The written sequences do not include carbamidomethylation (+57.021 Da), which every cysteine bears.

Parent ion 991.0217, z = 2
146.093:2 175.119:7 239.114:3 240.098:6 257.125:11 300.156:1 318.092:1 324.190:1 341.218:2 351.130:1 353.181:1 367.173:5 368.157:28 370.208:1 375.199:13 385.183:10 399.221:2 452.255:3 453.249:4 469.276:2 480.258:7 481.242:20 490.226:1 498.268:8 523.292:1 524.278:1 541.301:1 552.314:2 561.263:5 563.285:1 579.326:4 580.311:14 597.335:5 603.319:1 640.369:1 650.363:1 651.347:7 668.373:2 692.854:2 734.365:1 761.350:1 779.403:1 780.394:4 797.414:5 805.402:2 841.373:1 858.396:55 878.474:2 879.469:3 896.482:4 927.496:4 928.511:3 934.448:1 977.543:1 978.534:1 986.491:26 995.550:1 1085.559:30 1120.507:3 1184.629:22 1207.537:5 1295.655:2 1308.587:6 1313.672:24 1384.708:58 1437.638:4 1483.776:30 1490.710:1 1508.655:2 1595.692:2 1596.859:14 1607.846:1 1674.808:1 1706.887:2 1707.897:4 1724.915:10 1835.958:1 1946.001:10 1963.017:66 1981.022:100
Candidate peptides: {"QQQLVAEVVKPAEADAER": 0.99}
Elemental formula: C84H141N25O30; Monoisotopic mass: 1980.0276 Da; Precursor error: +0.6 ppm; Explained intensity: 66%; Protein's organism: Streptomyces rimosus; Measured neutral mass: 1980.029 Da; Order not fixed by the main ion series: A12-E13, A16-E17
Peak identities: y1 at 175.119; b2-18 at 239.114; b2-17 at 240.098; b2 at 257.125; int(VAE) at 300.156; int(QLV) at 341.218; b3-18 at 367.173; b3-17 at 368.157; int(QQL) at 370.208; y3 at 375.199; b3 at 385.183; int(VAEV) at 399.221; int(QQLV) at 469.276; b4-18 at 480.258; b4-17 at 481.242; y4 at 490.226; b4 at 498.268; y5 at 561.263; b5-18 at 579.326; b5-17 at 580.311; b5 at 597.335; b6-18 at 650.363; b6-17 at 651.347; b6 at 668.373; y13^2 at 692.854; y7 at 761.350; b7-18 at 779.403; b7-17 at 780.394; b7 at 797.414; y8-17 at 841.373; y8 at 858.396; b8-18 at 878.474; b8 at 896.482; b9-18 at 977.543; b9-17 at 978.534; y9 at 986.491; b9 at 995.550; y10 at 1085.559; y11 at 1184.629; y12-18 at 1295.655; y12 at 1313.672; y13 at 1384.708; y14 at 1483.776; y15 at 1596.859; y16-17 at 1707.897; y16 at 1724.915; y17-17 at 1835.958

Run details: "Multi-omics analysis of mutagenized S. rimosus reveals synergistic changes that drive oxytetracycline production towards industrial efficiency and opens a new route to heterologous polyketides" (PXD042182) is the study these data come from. Origin (species): Streptomyces rimosus subsp. rimosus. Conditions of this sample: material: cells. The proteins were cleaved with trypsin. The peptides were measured on Q Exactive HF. Fragment peaks have been charge-reduced to 1+ wherever their charge could be determined.